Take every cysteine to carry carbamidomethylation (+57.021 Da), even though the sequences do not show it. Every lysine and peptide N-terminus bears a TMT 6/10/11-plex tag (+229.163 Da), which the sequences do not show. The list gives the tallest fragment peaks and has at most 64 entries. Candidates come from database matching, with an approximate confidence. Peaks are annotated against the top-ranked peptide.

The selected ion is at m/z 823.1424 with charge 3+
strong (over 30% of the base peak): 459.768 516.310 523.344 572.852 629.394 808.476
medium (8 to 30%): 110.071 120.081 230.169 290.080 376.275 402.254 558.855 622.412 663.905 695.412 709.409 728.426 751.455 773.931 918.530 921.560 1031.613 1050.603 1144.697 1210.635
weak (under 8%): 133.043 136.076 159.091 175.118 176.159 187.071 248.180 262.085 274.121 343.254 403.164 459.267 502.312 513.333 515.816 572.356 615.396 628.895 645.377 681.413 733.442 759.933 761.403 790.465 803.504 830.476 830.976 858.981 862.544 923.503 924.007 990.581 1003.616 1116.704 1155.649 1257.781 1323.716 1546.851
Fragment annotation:
376.275	y1
523.344	y2
622.412	y3
751.455	y4
808.476	y5
921.560	y6
1050.603	y7
1210.635	y8
1323.716	y9
803.504	b3
402.254	b3^2+
918.530	b4
459.768	b4^2+
1031.613	b5
516.310	b5^2+
1144.697	b6
572.852	b6^2+
1257.781	b7
629.394	b7^2+
709.409	b8^2+
1546.851	b9
773.931	b9^2+
830.476	b10^2+
858.981	b11^2+
923.503	b12^2+
733.442	y4-H2O
790.465	y5-H2O
1003.616	a5
1116.704	a6
187.071	int GE
262.085	int CE-CO
274.121	int IC
290.080	int CE
403.164	int ICE
120.081	imm. F
133.043	imm. C(cam)
230.169	cleaved tag
830.976	b10^2+ 13C
924.007	b12^2+ 13C
Possible sequences: {"TKDDIIICEIGEVFK": "99%"}
Formula: C103[13C]12H190N21[15N]3O32S; Error: +1.7 ppm; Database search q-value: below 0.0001; Source protein: Sorting and assembly machinery component 50 homolog (Samm50, Q8BGH2); Residues: 58-72; Taxon: Mus musculus; Stretches of unproven order: T1-D3

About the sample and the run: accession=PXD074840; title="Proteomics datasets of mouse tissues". The biological source of the sample is Mus musculus. The sample: strain: C57BL/6N; sex: male and female mixed in TMT set. Cleavage enzyme: trypsin. The measurements used Orbitrap Exploris 240 as the mass spectrometer and HCD for fragmentation.